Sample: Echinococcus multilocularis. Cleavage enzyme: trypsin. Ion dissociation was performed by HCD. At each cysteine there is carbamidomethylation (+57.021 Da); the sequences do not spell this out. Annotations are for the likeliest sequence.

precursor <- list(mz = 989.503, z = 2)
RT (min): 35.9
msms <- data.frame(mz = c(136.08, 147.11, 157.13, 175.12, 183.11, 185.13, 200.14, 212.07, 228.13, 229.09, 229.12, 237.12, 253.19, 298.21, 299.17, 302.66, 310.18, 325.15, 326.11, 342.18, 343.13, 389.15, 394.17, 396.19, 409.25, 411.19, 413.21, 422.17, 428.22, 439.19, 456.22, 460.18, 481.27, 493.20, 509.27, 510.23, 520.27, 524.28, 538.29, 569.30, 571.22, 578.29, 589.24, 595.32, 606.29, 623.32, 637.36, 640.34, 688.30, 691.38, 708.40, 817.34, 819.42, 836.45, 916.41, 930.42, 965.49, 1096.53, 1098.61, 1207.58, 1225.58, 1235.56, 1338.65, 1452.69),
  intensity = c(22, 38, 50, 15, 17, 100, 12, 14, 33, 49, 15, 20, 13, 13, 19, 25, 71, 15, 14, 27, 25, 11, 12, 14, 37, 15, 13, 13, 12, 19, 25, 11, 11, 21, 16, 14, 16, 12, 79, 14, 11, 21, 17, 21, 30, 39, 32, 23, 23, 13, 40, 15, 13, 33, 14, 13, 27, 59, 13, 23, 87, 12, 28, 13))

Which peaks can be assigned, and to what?
y1 +K: 147.11
y2 +Y: 310.18
y3 +V: 409.25
y4 +E: 538.29
y5 +V: 637.36
y6 +A: 708.40
y7 +Q: 836.45
y8 +E: 965.49
y9 +M: 1096.53
y10 +E: 1225.58
y11 +I: 1338.65
y12 +N: 1452.69
b2 +IA: 185.13
b3 +L: 298.21
b6 +NNN: 640.34
y4-H2O: 520.27
y7-NH3: 819.42
y10-H2O: 1207.58
b5-NH3: 509.27
b6-NH3: 623.32
a2: 157.13
int(LN-CO): 200.14
int(LN): 228.13
int(NN): 229.09
int(VE): 229.12
int(ALN): 299.17
int(LNN): 342.18
int(NNN): 343.13
int(MEQ): 389.15
int(ALNN): 413.21
int(EQAV): 428.22
int(LNNN): 456.22
int(MEQA): 460.18
Y immonium: 136.08

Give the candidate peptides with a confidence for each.
1) IALNNNIEMEQAVEVYK - 0.99